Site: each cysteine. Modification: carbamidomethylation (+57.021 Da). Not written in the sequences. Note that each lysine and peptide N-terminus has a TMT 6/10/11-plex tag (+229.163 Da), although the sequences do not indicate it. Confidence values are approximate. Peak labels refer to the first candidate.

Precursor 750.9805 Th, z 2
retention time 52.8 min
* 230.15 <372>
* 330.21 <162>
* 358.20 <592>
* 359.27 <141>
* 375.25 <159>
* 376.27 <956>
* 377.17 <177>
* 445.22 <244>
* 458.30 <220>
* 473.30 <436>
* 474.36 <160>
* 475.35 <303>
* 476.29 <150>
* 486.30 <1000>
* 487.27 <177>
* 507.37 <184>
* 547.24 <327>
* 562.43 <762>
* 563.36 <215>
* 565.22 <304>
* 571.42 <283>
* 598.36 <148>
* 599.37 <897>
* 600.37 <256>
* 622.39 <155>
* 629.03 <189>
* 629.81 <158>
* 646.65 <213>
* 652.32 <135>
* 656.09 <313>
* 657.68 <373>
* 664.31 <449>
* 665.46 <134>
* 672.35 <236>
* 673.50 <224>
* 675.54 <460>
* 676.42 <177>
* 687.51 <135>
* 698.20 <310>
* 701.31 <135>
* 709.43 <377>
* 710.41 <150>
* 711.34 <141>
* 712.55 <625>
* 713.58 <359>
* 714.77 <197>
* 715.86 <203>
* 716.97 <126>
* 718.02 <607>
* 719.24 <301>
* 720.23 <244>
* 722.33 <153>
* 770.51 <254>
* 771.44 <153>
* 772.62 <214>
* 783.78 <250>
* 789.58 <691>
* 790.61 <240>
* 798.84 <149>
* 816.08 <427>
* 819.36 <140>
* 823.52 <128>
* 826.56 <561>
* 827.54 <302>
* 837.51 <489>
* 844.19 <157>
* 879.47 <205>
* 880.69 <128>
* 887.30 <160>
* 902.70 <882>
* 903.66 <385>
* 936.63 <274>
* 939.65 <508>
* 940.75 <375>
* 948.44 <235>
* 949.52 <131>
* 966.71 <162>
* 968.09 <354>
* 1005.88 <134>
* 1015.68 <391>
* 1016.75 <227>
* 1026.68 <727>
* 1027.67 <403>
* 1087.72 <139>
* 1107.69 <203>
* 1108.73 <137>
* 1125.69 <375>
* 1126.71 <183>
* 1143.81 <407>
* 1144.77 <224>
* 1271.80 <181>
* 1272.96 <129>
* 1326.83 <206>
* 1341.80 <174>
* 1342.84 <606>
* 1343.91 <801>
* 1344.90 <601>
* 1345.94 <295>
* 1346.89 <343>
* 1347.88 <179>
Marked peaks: 376.27 is y1 +K, 475.35 is y2 +V, 562.43 is y3 +S, 675.54 is y4 +L, 789.58 is y5 +N, 902.70 is y6 +L, 1015.68 is y7 +I, 1143.81 is y8 +Q, 358.20 is b1 +Q, 486.30 is b2 +Q, 599.37 is b3 +I, 712.55 is b4 +L, 826.56 is b5 +N, 939.65 is b6 +L, 1026.68 is b7 +S, 1125.69 is b8 +V, 1107.69 is b8-H2O, 330.21 is a1, 571.42 is a3, 458.30 is a2 or y2-NH3, 377.17 is y1 M+1, 487.27 is b2 M+1, 563.36 is y3 M+1, 600.37 is b3 M+1, 676.42 is y4 M+1, 713.58 is b4 M+1, 790.61 is y5 M+1, 827.54 is b5 M+1, 903.66 is y6 M+1, 940.75 is b6 M+1, 1016.75 is y7 M+1, 1027.67 is b7 M+1, 1126.71 is b8 M+1, 1144.77 is y8 M+1
ID: QQILNLSVK
Est. probability: 99%
PTMs: only the fixed ones | Share of listed intensity explained: 48% | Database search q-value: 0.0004 | Protein: Clathrin/coatomer adaptor adaptin-like N-terminal domain-containing protein (PECAL_1P32440, A0A8J2WFS6) | Protein positions: 619-627 | Neutral mass: 1499.946 Da

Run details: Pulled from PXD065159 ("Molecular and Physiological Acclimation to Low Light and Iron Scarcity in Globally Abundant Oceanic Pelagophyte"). The sample is from Pelagomonas calceolata. Sample conditions: strain: CCMP1756; material: cells; medium: Aquil synthetic seawater; mixed conditions: iron replete, deplete and resupply at high and low light, day and night, plus pooled reference; fraction: 9. Enzyme: trypsin. The instrument in this experiment was LTQ Orbitrap Velos; ions were fragmented by CID. Low-resolution MS/MS; allow 0.5 m/z on fragment masses.